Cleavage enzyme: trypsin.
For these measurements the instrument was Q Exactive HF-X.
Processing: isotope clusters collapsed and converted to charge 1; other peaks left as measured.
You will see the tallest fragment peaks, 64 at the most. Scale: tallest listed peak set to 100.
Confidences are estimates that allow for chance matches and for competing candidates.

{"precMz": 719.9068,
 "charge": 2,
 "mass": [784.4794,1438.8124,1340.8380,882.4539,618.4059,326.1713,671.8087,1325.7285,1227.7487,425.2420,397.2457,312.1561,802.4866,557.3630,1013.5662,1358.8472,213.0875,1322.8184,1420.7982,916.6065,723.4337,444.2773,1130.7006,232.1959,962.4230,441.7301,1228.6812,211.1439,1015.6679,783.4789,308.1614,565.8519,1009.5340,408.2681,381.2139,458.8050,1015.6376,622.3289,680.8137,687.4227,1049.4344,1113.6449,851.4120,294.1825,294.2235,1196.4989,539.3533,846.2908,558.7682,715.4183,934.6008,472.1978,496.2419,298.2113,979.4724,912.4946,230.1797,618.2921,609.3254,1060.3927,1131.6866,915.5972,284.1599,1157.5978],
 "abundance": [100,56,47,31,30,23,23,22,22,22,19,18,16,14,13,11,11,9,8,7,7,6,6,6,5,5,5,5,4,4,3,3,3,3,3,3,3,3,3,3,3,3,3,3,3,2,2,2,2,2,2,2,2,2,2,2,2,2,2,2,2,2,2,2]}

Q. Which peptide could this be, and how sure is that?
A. {"LPDVK[+4.0251]PS[+79.9663]PINLR[+6.0201]": "near certain, 99%"}

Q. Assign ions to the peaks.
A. 294.2235 y2, 408.2681 y3, 618.4059 y5, 882.4539 y7, 441.7301 y7^2+, 1113.6449 y9, 1228.6812 y10, 1325.7285 y11, 211.1439 b2, 326.1713 b3, 425.2420 b4, 557.3630 b5, 687.4227 y6-H3PO4, 784.4794 y7-H3PO4, 916.6065 y8-H3PO4, 458.8050 y8-H3PO4^2+, 1015.6679 y9-H3PO4, 1130.7006 y10-H3PO4, 565.8519 y10-H3PO4^2+, 1227.7487 y11-H3PO4, 308.1614 b3-H2O, 539.3533 b5-H2O, 723.4337 b7-H3PO4, 397.2457 a4, 1438.8124 precursor, 213.0875 internal-PD, 230.1797 internal-K[+4.0251]P, 232.1959 internal-VK[+4.0251], 312.1561 internal-PDV, 444.2773 internal-PDVK[+4.0251]

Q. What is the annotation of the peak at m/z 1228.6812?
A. mz=1228.6812; ion=y10; description=the last 10 residues (DVKPSPINLR), charge 1+

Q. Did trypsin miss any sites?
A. No missed cleavages.